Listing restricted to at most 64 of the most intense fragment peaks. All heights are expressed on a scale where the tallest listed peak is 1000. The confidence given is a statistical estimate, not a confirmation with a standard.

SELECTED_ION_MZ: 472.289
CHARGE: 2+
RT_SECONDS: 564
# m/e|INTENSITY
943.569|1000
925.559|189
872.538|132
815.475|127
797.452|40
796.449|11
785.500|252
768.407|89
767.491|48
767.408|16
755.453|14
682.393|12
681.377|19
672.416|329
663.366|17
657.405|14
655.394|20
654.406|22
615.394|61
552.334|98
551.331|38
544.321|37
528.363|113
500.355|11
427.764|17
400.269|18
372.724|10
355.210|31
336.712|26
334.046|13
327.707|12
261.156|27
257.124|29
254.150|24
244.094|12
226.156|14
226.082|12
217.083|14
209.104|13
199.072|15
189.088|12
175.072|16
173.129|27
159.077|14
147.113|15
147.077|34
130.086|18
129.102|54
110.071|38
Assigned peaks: precursor = 943.569, y6 = 672.416, y7 = 785.500, y8 = 872.538, y4 = 528.363, y5 = 615.394, y1-H2O = 129.102, y7-H2O = 767.491, y6++ = 336.712, b3-H2O = 254.150, y6-H2O = 654.406, y6-NH3 = 655.394, y1-NH3 = 130.086, y8-H2O++ = 427.764, y1 = 147.113, b2 = 159.077, y6-H2O++ = 327.707
Proposed sequence: ASIGSPKRK
Match confidence: almost certain
Mods: none
Molecular formula: C40H74N14O12
Calculated monoisotopic mass: 942.5611 Da
Intensity explained: 67%
Bonds covered: 6 of 8
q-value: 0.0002
Protein: Protein bicaudal C homolog 1 (BICC1, Q9H694)
Position in protein: 832-840
Precursor neutral mass: 942.563 Da
Residues the ladder does not order: P6-R8

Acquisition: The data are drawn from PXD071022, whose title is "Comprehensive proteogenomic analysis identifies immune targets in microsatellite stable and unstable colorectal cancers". organism=Homo sapiens. Conditions of this sample: material: primary tumor tissue (colon); clinical group: colorectal adenocarcinoma; extract: HLA class I peptides (W6/32 immunoprecipitation). A protease was not used on the sample before the peptides were measured. The spectra were recorded on Orbitrap Ascend.